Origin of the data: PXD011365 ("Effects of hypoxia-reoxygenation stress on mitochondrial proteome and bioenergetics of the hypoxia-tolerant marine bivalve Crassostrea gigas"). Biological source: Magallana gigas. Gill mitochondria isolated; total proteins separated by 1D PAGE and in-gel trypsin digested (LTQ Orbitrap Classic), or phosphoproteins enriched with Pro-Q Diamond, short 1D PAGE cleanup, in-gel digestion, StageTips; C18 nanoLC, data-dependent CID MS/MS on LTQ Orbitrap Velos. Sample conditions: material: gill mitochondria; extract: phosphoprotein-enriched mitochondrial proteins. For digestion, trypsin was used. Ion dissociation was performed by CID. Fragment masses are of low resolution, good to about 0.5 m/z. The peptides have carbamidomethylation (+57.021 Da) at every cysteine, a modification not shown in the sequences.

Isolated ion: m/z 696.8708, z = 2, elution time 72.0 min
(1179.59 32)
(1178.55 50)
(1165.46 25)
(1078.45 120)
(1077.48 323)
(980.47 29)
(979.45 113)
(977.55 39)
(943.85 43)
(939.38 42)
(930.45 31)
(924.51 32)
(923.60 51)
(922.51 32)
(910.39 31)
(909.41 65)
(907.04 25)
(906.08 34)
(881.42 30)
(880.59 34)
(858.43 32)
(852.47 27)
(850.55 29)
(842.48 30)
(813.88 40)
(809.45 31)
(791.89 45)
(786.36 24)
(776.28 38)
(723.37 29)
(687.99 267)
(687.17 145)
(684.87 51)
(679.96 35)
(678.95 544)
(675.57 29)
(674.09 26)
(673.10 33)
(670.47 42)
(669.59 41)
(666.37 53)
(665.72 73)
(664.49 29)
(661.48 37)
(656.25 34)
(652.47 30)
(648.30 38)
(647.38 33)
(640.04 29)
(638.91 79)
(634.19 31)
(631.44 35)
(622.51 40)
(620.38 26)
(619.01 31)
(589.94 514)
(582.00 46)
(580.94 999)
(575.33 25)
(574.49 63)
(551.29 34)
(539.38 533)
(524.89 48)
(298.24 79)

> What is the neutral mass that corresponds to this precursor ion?
Applying (m/z − 1.00728) × 2 yields 1391.727 Da.

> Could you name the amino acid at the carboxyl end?
K = lysine.

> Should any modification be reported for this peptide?
Negative.

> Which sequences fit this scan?
LTTPAGETAFTVGK
Confidence: near certain, 99%

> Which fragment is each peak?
[(580.94, "y12-H2O++"), (539.38, "y11++"), (589.94, "y12++"), (1077.48, "y11"), (687.99, "precursor-H2O++"), (1078.45, "y11 M+1"), (298.24, "b3-H2O"), (909.41, "y9"), (1178.55, "y12"), (670.47, "b7"), (622.51, "y6"), (551.29, "y5"), (1179.59, "y12 M+1"), (910.39, "y9 M+1"), (842.48, "b9"), (723.37, "y7"), (852.47, "y8")]

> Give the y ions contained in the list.
y5, y6, y7, y8, y9, y11 and y12.